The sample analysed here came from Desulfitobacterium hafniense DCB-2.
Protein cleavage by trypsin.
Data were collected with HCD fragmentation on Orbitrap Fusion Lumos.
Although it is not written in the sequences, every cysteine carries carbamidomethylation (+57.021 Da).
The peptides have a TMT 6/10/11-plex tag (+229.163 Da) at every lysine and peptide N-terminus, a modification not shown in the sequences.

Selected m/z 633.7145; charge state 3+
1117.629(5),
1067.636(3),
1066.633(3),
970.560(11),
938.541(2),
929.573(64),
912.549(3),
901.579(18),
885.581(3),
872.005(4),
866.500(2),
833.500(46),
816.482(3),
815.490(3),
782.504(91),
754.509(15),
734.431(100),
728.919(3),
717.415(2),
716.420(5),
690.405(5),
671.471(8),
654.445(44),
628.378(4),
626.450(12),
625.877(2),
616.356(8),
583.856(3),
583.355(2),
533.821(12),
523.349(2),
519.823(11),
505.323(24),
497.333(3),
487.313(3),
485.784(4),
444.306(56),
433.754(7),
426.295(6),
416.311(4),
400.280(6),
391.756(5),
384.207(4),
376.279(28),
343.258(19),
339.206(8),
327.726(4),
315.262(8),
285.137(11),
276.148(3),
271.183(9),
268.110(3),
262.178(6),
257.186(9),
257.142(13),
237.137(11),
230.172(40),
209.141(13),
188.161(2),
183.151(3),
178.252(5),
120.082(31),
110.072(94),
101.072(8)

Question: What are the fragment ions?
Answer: 101.072 -> Imm-Q, 110.072 -> Imm-H, 120.082 -> Imm-F, 209.141 -> int HV-28, 230.172 -> whole tag, 237.137 -> int HV, 257.142 -> int FH-28, 285.137 -> int FH, 315.262 -> a1, 339.206 -> int PLQ, 343.258 -> b1, 376.279 -> y1, 384.207 -> int FHV, 416.311 -> a2, 426.295 -> b2-18, 444.306 -> b2, 485.784 -> y6^2+, 487.313 -> y2-18, 505.323 -> y2, 523.349 -> b3-18, 533.821 -> b7^2+, 583.355 -> b8^2+, 583.856 -> b8^2+ iso1, 616.356 -> y3-17, 626.450 -> a4, 654.445 -> b4, 716.420 -> y4-18, 734.431 -> y4, 754.509 -> a5, 782.504 -> b5, 815.490 -> y5-18, 833.500 -> y5, 901.579 -> a6, 912.549 -> b6-17, 929.573 -> b6, 970.560 -> y6, 1066.633 -> b7, 1067.636 -> b7 iso1, 1117.629 -> y7

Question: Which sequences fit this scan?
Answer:
- LTPLQFHVTQEK [0.99]

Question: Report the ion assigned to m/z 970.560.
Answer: The peak at m/z 970.560 is y6: the last 6 residues (HVTQEK), charge 1+.

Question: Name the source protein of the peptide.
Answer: Multifunctional fusion protein (msrA, B8FW60), residues 188 to 199.